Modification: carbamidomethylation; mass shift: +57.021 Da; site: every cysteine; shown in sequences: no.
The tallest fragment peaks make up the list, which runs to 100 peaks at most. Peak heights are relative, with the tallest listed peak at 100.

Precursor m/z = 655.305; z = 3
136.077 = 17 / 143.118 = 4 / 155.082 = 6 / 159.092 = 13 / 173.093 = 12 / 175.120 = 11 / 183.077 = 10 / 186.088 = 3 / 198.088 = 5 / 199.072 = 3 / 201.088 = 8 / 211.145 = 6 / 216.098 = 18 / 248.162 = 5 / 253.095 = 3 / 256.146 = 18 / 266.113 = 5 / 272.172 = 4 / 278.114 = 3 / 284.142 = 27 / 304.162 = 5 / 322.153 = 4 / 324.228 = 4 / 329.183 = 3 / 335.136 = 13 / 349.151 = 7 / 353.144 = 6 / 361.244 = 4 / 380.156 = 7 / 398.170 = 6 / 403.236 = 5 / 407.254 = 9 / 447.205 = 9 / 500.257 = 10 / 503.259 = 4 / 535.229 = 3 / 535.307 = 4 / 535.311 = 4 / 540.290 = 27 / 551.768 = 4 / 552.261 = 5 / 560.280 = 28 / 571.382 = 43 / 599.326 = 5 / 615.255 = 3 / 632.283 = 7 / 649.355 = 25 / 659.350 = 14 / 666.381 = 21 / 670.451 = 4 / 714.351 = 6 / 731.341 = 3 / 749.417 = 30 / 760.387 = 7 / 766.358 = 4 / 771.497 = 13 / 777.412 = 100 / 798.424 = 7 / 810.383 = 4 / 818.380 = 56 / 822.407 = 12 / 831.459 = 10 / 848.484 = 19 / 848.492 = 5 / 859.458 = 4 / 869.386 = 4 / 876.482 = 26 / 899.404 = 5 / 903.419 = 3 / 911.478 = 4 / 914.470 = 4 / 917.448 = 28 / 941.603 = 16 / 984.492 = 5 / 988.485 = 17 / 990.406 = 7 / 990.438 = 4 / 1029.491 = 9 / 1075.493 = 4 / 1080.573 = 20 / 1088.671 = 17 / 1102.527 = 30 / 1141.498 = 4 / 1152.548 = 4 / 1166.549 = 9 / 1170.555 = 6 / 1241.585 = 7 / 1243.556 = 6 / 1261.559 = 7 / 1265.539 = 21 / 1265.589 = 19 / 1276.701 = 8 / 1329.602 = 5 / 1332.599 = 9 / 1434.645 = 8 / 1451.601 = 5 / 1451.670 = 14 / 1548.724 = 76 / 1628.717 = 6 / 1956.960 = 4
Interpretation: EATNPWYNAVYDHVER
Match probability: 0.99
Molecular formula: C88H122N24O28
Calculated mass: 1962.8860 Da
Bond coverage: 11 of 15
Source protein: Pyruvate-flavodoxin oxidoreductase (nifJ, A0A7H8UJY2)
Protein positions: 226-241
Peaks accounted for: 136.077 (imm. Y); 159.092 (imm. W); 173.093 (a2+); 175.120 (y1+); 183.077 (b2-H2O+); 201.088 (b2+); 304.162 (y2+); 349.151 (int. YNA); 398.170 (b4-H2O+); 447.205 (int. PWY); 535.229 (int. WYNA); 540.290 (y4+); 551.768 (y9++); 632.283 (int. PWYNA); 766.358 (y12-NH3++); 818.380 (y6+); 917.448 (y7+); 988.485 (y8+); 1102.527 (y9+); 1265.589 (y10+); 1434.645 (y11-NH3+); 1451.670 (y11+); 1548.724 (y12+)

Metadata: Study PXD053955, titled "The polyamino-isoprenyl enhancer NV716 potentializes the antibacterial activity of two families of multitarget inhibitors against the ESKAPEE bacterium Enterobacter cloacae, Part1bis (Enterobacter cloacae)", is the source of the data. Species of origin: Enterobacter cloacae. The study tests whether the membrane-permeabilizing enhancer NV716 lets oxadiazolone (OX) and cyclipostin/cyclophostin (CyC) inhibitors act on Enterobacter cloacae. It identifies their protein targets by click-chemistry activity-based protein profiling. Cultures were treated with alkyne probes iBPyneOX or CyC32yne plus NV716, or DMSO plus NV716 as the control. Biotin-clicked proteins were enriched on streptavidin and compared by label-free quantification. Proteolysis was carried out with trypsin. Acquisition was done on Q Exactive Plus. Fragments with a clear isotope pattern were recalculated as singly charged ions.